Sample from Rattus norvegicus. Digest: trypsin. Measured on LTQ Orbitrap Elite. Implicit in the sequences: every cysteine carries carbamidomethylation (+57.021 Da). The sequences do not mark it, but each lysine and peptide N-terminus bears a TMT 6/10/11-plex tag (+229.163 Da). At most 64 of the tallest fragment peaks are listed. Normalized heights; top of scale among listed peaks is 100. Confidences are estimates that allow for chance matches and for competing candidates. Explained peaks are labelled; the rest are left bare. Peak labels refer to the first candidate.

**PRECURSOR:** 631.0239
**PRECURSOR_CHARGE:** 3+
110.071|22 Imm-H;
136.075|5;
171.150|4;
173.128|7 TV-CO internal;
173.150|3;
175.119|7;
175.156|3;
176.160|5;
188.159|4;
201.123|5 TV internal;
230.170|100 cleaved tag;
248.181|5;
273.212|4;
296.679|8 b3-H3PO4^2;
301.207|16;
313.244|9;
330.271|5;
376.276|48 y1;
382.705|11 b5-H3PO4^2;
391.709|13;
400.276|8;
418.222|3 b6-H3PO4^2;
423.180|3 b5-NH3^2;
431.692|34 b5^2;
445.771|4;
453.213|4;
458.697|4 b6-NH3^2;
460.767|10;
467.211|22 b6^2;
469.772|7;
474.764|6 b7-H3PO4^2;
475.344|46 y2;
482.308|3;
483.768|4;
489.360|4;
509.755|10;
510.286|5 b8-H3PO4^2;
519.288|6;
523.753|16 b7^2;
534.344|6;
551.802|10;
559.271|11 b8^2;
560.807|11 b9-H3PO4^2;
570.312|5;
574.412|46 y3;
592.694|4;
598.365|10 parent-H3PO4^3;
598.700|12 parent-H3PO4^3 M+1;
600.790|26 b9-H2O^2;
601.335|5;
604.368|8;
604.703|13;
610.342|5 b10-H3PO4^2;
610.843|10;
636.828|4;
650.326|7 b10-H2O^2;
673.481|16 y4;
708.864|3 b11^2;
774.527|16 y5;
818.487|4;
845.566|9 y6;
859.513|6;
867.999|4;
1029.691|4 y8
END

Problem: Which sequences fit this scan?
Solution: HRS[+79.9663]GDALATVVVK
Estimated probability: 99%
Other possibilities: none found